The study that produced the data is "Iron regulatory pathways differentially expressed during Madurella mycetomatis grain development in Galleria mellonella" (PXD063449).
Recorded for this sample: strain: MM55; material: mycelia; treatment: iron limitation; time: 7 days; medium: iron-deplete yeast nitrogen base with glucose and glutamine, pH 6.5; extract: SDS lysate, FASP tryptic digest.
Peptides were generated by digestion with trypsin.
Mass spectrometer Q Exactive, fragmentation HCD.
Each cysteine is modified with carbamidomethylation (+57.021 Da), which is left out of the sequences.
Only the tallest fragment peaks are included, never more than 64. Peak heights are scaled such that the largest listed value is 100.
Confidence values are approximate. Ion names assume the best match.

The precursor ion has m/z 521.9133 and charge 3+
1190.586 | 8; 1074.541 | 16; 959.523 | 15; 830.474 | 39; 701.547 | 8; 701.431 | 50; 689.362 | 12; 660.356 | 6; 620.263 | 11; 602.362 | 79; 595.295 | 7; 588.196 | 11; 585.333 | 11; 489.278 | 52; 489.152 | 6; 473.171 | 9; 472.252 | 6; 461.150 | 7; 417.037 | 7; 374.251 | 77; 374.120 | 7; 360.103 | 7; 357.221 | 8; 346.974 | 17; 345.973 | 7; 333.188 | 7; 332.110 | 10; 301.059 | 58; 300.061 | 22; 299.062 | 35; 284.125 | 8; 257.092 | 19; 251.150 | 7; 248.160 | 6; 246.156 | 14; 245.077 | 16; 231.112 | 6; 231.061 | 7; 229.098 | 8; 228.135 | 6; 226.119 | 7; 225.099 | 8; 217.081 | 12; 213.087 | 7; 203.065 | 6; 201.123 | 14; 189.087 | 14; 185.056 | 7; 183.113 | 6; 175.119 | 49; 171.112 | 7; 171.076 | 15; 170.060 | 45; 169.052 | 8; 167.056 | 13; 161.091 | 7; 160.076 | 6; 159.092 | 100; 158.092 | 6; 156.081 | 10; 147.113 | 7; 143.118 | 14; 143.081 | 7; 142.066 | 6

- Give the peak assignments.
  175.12	y1 +R
246.16	y2 +A
374.25	y3 +K
489.28	y4 +D
602.36	y5 +L
701.43	y6 +V
830.47	y7 +E
959.52	y8 +E
1074.54	y9 +D
595.30	y10²⁺ +D
158.09	y1-NH3
357.22	y3-NH3
472.25	y4-NH3
585.33	y5-NH3
161.09	internal-ST-CO
171.08	internal-ST-H2O
189.09	internal-ST
203.07	internal-DD-CO
217.08	internal-TD
231.06	internal-DD
245.08	internal-DE
332.11	internal-TDD
360.10	internal-DDE
374.12	internal-DEE
461.15	internal-TDDE
159.09	imm. W

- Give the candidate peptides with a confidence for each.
  WSTDDEEVLDKAR
Match probability: 99%